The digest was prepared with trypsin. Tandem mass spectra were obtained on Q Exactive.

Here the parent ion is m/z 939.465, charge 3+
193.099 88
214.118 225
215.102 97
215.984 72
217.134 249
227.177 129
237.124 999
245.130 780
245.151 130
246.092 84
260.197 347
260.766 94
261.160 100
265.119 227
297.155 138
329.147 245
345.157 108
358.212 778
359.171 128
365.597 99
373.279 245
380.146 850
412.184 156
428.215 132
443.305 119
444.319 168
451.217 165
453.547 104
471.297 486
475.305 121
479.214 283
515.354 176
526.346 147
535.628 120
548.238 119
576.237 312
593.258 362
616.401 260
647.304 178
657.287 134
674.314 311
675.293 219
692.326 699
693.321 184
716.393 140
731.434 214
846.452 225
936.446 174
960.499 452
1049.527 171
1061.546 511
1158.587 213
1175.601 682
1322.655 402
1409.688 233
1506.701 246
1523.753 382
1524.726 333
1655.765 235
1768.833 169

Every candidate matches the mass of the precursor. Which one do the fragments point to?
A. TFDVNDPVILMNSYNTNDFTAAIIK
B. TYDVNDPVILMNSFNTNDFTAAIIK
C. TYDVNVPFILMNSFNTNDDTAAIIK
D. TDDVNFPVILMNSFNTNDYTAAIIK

Candidate C.

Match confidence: 99%
Peak labels: int. VN (214.12), int. DV (215.10), int. PF-CO (217.13), int. IL (227.18), a2 (237.12), int. PF (245.13), int. MN (246.09), y2 (260.20), int. FI (261.16), b2 (265.12), int. DVN (329.15), int. PFI (358.21), y3 (373.28), b3 (380.15), int. DVNV (428.22), y4 (444.32), a4 (451.22), int. PFIL (471.30), b4 (479.21), y5 (515.35), b5-NH3 (576.24), b5 (593.26), y6 (616.40), b6-H2O (674.31), b6-NH3 (675.29), b6 (692.33), y7 (731.43), y8 (846.45), b8 (936.45), y9 (960.50), b9 (1049.53), y10 (1061.55), y11 (1175.60), y12 (1322.66), y13 (1409.69), y14-NH3 (1506.70), y14 (1523.75)